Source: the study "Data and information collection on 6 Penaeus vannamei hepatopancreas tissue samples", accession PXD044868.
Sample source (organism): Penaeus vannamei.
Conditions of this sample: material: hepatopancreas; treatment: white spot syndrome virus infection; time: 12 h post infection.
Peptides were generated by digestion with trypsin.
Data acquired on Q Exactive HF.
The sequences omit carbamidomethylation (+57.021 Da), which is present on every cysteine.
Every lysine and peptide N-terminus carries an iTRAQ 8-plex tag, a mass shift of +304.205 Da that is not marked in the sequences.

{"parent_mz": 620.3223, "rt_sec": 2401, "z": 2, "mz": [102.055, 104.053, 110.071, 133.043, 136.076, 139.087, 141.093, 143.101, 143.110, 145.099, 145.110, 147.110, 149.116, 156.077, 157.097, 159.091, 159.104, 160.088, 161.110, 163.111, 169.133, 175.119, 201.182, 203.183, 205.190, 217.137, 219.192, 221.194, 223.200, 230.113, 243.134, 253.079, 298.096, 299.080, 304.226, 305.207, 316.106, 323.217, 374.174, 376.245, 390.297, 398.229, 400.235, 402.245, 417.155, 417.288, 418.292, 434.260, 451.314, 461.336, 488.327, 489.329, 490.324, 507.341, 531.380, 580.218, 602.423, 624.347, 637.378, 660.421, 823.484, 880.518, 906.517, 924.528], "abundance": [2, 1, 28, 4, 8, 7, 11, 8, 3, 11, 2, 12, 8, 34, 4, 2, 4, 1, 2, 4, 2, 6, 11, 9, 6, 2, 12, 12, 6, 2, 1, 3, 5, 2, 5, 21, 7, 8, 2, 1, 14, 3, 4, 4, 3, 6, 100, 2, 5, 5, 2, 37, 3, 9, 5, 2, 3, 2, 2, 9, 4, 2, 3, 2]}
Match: ILEYTCH [0.99]
Mods: only the fixed ones | Mass error: +2.3 ppm | Matched intensity: 45% | Backbone bonds with an ion: 6 of 6 | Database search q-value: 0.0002 | Peptide ends: one end was not made by the enzyme | Residues the ladder does not order: none
Peak assignments: 102.06 (imm. E) | 110.07 (imm. H) | 133.04 (imm. C(cam)) | 136.08 (imm. Y) | 156.08 (y1+) | 243.13 (LE internal) | 298.10 (y2-H2O+) | 316.11 (y2+) | 390.30 (a1+) | 417.16 (y3+) | 418.29 (b1+) | 531.38 (b2+) | 580.22 (y4+) | 660.42 (b3+) | 823.48 (b4+) | 906.52 (b5-H2O+) | 924.53 (b5+)